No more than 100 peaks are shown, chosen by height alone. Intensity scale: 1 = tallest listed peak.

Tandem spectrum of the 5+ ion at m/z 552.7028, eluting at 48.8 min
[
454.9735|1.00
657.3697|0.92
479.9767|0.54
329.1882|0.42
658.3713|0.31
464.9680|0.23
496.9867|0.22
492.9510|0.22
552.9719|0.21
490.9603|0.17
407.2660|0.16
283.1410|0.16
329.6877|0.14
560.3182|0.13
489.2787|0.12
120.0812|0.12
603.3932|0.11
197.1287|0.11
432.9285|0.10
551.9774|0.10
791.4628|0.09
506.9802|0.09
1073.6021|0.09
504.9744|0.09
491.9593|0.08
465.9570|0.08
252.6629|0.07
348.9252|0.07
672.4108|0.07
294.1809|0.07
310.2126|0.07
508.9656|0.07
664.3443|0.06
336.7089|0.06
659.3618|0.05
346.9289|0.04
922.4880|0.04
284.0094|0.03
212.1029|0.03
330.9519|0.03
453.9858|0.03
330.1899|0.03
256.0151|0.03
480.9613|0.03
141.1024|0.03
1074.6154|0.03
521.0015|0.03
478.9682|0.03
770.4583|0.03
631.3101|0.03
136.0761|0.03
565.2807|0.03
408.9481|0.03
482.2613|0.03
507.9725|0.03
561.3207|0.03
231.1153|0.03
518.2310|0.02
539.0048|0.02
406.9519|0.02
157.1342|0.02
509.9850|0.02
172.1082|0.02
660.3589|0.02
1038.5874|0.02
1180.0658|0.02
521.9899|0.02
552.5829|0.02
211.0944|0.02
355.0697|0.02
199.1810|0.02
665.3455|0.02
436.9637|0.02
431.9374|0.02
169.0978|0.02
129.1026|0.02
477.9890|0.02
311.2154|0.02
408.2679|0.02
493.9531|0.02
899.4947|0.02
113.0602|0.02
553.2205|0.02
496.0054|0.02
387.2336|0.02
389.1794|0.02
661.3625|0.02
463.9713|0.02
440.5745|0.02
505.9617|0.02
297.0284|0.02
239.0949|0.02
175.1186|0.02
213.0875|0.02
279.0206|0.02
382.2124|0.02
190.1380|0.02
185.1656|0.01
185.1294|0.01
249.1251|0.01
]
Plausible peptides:
#1 PVIPPVSTPGQPNAVGTFTEIPASNIR - 0.90
Error: +4.4 ppm; Share of listed intensity explained: 41%; From protein: Pyruvate dehydrogenase protein X component, mitochondrial (PDHX, O00330); Location: 258-284; Protein's organism: Homo sapiens; Neutral mass: 2758.478 Da; Order taken from the database: P1-V2, P5-V6, S7-T8, P9-Q11, P12-T19, S24-I26
Matched peaks: 657.3697 [y6]; 329.1882 [y6^2]; 658.3713 [y6+i]; 407.2660 [b4]; 283.1410 [PGQ internal]; 329.6877 [y6^2+i]; 560.3182 [y5]; 489.2787 [y4]; 120.0812 [imm F]; 603.3932 [b6]; 197.1287 [b2]; 791.4628 [b8]; 1073.6021 [b11]; 672.4108 [b7-18]; 294.1809 [PPV internal]; 310.2126 [b3]; 330.1899 [y6^2+2i]; 770.4583 [y7]; 482.2613 [PPVST internal]; 561.3207 [y5+i]; 311.2154 [b3+i]; 408.2679 [b4+i]; 899.4947 [y8]; 175.1186 [y1]; 382.2124 [PNAV internal]

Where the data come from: The sample originates from Homo sapiens. Digest: trypsin. Acquired with HCD fragmentation.